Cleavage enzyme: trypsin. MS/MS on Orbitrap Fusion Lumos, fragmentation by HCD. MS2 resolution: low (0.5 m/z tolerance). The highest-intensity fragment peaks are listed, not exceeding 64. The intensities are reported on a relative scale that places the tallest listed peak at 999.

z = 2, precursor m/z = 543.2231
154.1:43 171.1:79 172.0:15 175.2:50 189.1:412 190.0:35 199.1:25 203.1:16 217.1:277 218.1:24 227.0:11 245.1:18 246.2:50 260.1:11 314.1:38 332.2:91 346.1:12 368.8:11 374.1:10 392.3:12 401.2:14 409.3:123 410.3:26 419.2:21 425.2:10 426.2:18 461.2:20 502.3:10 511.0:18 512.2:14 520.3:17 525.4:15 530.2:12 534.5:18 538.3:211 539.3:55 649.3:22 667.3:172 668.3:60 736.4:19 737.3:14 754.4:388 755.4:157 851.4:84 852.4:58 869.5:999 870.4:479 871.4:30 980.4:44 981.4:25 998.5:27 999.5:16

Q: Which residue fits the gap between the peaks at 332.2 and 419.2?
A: The two peaks differ by 87.0; this matches serine (S), residue mass 87.0.

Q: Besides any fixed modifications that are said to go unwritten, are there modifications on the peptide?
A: No, none.

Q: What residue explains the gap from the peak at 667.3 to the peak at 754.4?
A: Gap of 87.1 observed, consistent with residue mass 87.0 for serine (S).

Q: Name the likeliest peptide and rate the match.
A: SEDSEEYAR (confidence 99%)

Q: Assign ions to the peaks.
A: 175.2 y1, 246.2 y2, 409.3 y3, 538.3 y4, 667.3 y5, 754.4 y6, 869.5 y7, 998.5 y8, 217.1 b2, 332.2 b3, 419.2 b4, 851.4 y7-H2O, 980.4 y8-H2O, 199.1 b2-H2O, 314.1 b3-H2O, 189.1 a2, 410.3 y3 M+1, 539.3 y4 M+1, 668.3 y5 M+1, 755.4 y6 M+1, 870.4 y7 M+1, 999.5 y8 M+1

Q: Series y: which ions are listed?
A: y1, y2, y3, y4, y5, y6, y7 and y8.